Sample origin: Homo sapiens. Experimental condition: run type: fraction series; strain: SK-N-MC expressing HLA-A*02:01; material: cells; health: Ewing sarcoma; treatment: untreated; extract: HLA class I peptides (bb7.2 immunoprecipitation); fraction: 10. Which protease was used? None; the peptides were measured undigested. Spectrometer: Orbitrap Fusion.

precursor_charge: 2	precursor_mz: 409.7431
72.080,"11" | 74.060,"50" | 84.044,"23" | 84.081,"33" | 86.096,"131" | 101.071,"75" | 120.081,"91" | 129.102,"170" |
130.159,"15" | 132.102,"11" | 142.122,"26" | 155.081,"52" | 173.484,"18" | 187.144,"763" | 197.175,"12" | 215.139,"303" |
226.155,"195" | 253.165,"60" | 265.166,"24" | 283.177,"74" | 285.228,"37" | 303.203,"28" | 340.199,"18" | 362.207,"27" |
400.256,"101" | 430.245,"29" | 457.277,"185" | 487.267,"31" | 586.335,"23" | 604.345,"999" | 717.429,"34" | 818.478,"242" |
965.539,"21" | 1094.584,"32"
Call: TLFGPKGV
Assignment confidence: very strong, 99%
Not ruled out: none close
Mods: none | Chemical formula: C39H63N9O10 | Theoretical neutral mass: 817.4698 Da | Organism: Homo sapiens | Measured neutral mass: 817.472 Da
Fragment matches: Imm-V = 72.080, a1 = 74.060, Imm-K-NH3 = 84.081, Imm-L/I = 86.096, Imm-F = 120.081, int(GP) = 155.081, a2 = 187.144, b2 = 215.139, int(PK) = 226.155, int(GPK) = 283.177, y3 = 303.203, int(GPKG) = 340.199, b3 = 362.207, y4 = 400.256, int(FGPK) = 430.245, y5 = 457.277, y6 = 604.345, y7 = 717.429, parent = 818.478